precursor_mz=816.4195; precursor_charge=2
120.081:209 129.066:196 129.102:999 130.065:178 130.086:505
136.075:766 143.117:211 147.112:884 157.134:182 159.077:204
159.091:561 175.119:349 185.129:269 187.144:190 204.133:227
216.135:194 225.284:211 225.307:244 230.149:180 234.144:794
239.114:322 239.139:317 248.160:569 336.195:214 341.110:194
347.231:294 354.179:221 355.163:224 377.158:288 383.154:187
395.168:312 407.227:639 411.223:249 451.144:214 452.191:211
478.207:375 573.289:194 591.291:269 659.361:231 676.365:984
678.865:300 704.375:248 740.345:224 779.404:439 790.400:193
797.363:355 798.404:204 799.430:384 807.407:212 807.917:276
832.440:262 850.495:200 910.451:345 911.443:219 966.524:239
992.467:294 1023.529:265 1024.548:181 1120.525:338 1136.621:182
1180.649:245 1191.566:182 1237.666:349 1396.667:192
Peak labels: 147.112 y1 +K, 234.144 y2 +S, 347.231 y3 +L, 797.363 y6 +YDD(cam), 910.451 y7 +I, 1023.529 y8 +I, 1136.621 y9 +L, 1237.666 y10 +T, 395.168 b3 +EQH, 129.102 y1-H2O, 130.086 y1-NH3, 216.135 y2-H2O, 678.865 y11-H2O++, 377.158 b3-H2O, 478.207 b4-H2O, 591.291 b5-H2O, 704.375 b6-H2O, 807.407 prec-H2O++, 451.144 int(YDD(cam)), 136.075 Imm-Y
Sequence: EQHTLIIYDD(cam)LSK (40%); or EQHTLIIYD(cam)DLSK (35%)

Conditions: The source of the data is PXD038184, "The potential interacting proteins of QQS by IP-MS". The sample material stems from Arabidopsis thaliana. Recorded for this sample: material: anthers; time: flower stage 12-15; extract: immunoprecipitate. The proteins underwent trypsin digestion. Fragmentation by HCD; spectra measured on LTQ.